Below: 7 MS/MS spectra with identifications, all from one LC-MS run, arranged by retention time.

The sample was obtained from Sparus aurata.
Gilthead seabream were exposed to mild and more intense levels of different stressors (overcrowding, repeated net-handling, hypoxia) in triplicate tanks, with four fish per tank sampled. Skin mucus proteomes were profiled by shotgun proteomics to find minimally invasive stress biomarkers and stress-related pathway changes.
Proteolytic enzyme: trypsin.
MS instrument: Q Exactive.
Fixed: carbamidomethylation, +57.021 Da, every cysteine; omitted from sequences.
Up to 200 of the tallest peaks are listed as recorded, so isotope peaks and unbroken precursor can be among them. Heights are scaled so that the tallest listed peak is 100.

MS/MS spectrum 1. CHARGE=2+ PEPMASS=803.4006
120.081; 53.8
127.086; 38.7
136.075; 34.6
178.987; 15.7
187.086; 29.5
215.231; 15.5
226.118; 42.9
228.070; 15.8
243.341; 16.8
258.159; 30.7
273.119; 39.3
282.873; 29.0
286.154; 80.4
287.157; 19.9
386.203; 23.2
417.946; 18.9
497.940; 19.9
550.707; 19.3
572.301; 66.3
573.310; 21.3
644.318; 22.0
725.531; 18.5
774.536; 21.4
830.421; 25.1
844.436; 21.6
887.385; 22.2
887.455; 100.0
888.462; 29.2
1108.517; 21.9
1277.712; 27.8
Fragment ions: 120.08 is imm(F) | 273.12 is b3 | 386.20 is b4 | 572.30 is y5 | 887.46 is y8 | 888.46 is y8 isotope
Putative IDs:
- SGQLFADPAFPAEQK 90%
Modified residues: none
Error: +2.0 ppm

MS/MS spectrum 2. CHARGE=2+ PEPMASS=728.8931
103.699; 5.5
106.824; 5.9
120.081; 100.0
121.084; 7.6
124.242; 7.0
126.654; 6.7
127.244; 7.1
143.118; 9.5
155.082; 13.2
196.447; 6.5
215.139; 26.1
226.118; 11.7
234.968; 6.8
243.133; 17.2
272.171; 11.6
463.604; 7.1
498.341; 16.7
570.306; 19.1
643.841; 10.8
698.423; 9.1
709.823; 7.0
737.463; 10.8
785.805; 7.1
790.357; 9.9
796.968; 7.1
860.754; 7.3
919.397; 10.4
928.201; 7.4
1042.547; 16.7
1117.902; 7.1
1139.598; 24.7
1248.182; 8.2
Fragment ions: 120.08 is imm(F) | 121.08 is imm(F) isotope | 143.12 is a2 | 155.08 is int. PG | 215.14 is int. EL-CO | 226.12 is int. PGA | 243.13 is int. EL | 272.17 is y2 | 498.34 is y4 | 570.31 is y11++ | 643.84 is y12++ | 698.42 is y6 | 1042.55 is y10 | 1139.60 is y11
Putative IDs:
- VAFPGATDAELLPR 90%
Modified residues: none
Error: -0.4 ppm

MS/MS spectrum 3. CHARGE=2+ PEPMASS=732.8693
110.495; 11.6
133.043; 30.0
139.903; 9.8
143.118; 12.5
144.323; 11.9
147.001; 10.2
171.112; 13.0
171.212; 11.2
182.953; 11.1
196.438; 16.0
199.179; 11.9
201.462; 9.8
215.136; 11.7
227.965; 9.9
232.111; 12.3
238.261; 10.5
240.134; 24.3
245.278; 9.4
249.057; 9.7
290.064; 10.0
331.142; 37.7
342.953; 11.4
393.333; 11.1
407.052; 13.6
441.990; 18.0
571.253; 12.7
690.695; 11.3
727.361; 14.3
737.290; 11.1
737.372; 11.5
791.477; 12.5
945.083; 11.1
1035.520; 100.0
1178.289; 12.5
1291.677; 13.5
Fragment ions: 133.04 is imm(C(cam)) | 143.12 is a2 | 171.11 is b2 | 331.14 is b3 | 1035.52 is y8
Putative IDs:
- AVCVPWSTELFR 90%
Modified residues: only the fixed ones
Error: +0.6 ppm

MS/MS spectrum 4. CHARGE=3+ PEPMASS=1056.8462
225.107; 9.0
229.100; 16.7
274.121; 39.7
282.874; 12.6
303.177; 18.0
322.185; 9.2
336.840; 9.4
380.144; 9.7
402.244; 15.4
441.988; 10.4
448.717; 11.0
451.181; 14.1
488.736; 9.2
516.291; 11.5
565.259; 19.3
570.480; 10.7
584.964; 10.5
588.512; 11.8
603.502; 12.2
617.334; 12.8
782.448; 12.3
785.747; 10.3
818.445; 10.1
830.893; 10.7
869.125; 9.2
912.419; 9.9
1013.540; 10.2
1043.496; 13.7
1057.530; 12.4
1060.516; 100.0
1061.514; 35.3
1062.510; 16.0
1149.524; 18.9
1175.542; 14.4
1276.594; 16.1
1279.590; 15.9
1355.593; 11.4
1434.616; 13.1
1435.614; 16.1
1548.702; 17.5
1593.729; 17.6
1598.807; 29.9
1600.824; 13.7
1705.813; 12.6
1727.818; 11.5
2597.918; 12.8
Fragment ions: 274.12 is b3 | 303.18 is y2 | 402.24 is y3 | 516.29 is y4 | 617.33 is y5 | 1043.50 is y9-NH3 | 1060.52 is y9 | 1061.51 is y9 isotope | 1062.51 is y9 2nd isotope | 1175.54 is y10 | 1276.59 is y11 | 1705.81 is y15
Putative IDs:
- AAMFPETLETGTTILSTQTDPSQMTNVQR 90%
Modified residues: none
Error: +1.7 ppm

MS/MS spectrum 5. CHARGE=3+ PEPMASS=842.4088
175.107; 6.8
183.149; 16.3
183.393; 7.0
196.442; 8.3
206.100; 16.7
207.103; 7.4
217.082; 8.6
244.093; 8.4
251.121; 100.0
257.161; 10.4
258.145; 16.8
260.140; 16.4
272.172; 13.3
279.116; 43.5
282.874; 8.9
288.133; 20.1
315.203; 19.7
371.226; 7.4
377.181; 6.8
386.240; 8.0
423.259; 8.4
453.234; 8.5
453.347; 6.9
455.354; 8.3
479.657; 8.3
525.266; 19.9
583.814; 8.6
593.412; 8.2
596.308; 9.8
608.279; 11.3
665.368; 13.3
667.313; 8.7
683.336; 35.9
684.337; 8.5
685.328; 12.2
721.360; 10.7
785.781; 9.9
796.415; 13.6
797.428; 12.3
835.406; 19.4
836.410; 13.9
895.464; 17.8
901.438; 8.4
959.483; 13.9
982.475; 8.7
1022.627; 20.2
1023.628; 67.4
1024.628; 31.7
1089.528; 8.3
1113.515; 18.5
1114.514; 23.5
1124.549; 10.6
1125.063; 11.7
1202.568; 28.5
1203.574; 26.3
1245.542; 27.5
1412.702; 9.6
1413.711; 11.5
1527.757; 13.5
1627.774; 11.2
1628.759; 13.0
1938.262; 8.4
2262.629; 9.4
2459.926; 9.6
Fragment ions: 251.12 is a2 | 257.16 is y2-H2O | 258.15 is y2-NH3 | 279.12 is b2 | 525.27 is y4 | 596.31 is y5 | 683.34 is y6 | 684.34 is y6 isotope | 796.42 is y7 | 959.48 is y8 | 1113.52 is b10 | 1114.51 is b10 isotope | 1202.57 is y10 | 1203.57 is y10 isotope | 1412.70 is y12 | 1413.71 is y12 isotope
Putative IDs:
- MFLGDNAHLNPINEYLSASYQK 90%
Modified residues: none
Error: -0.4 ppm

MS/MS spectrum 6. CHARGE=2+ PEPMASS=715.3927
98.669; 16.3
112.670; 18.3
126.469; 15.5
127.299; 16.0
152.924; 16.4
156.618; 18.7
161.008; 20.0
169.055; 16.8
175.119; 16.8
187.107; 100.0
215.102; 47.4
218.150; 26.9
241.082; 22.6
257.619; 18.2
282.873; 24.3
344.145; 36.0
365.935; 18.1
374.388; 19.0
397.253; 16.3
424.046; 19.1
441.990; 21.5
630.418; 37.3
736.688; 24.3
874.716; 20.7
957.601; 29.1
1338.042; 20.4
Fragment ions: 187.11 is a2 | 215.10 is b2 | 218.15 is y2 | 344.15 is b3 | 630.42 is y6 | 957.60 is y9
Putative IDs:
- DVEEDVIISVLAK 90%
Modified residues: none
Error: -0.2 ppm

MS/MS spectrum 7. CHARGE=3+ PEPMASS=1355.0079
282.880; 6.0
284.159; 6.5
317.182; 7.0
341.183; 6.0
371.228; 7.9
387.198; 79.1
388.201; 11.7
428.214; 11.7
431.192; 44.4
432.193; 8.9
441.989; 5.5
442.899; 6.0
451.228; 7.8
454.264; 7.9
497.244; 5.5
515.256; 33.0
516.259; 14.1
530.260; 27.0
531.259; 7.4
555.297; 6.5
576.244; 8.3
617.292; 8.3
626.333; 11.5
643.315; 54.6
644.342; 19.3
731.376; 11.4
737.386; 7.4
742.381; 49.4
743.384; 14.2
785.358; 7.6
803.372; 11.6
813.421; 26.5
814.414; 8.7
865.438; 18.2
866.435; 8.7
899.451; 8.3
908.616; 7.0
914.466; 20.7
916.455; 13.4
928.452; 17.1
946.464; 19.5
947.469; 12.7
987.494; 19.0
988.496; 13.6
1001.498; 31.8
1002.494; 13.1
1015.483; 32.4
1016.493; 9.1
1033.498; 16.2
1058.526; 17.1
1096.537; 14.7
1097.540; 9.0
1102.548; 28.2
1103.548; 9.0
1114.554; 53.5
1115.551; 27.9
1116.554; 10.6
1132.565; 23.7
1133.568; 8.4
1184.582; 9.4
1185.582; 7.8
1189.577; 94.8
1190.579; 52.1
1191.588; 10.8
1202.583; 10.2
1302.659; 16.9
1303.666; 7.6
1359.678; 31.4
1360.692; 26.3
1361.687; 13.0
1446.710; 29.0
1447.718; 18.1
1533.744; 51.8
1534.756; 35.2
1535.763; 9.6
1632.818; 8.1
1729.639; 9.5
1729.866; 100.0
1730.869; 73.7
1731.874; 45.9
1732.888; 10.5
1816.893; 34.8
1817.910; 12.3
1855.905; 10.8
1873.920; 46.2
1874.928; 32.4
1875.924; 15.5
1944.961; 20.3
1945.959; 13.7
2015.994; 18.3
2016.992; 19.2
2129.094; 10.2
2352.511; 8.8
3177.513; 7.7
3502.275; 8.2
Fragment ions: 284.16 is int. SVP | 341.18 is int. GSPV | 371.23 is b4 | 387.20 is y3 | 388.20 is y3 isotope | 428.21 is int. PVSSG | 431.19 is int. PFAD | 432.19 is int. PFAD isotope | 497.24 is y4-H2O | 515.26 is y4 | 516.26 is y4 isotope | 530.26 is int. PFADV | 531.26 is int. PFADV isotope | 617.29 is int. PFADVS | 626.33 is b6-H2O | 643.32 is y5 | 644.34 is b6 | 731.38 is b7 | 742.38 is y6 | 743.38 is y6 isotope | 813.42 is y7 | 865.44 is y17++ | 914.47 is y8 | 928.45 is b9-H2O | 946.46 is b9 | 947.47 is b9 isotope | 1001.50 is y9 | 1002.49 is y9 isotope | 1015.48 is b10-H2O | 1016.49 is b10-H2O isotope | 1033.50 is b10 | 1102.55 is y10 | 1103.55 is y10 isotope | 1114.55 is b11-H2O | 1115.55 is b11-H2O isotope | 1116.55 is b11-H2O 2nd isotope | 1132.57 is b11 | 1133.57 is b11 isotope | 1189.58 is y11 | 1190.58 is y11 isotope | 1191.59 is y11 2nd isotope | 1302.66 is y12 | 1303.67 is y12 isotope | 1359.68 is y13 | 1360.69 is y13 isotope | 1361.69 is y13 2nd isotope | 1446.71 is y14 | 1447.72 is y14 isotope | 1533.74 is y15 | 1534.76 is y15 isotope | 1535.76 is y15 2nd isotope | 1632.82 is y16 | 1729.87 is y17 | 1730.87 is y17 isotope | 1731.87 is y17 2nd isotope | 1732.89 is y17 3rd isotope | 1816.89 is y18 | 1817.91 is y18 isotope | 1855.91 is y19-H2O | 1873.92 is y19 | 1874.93 is y19 isotope | 1875.92 is y19 2nd isotope | 1944.96 is y20 | 1945.96 is y20 isotope | 2015.99 is y21 | 2016.99 is y21 isotope | 2129.09 is y22
Putative IDs:
- ASLVCLSSQSVPFADVSWLAAGSPVSSGISTSTAVQQPDR 99%
Modified residues: only the fixed ones
Error: +0.4 ppm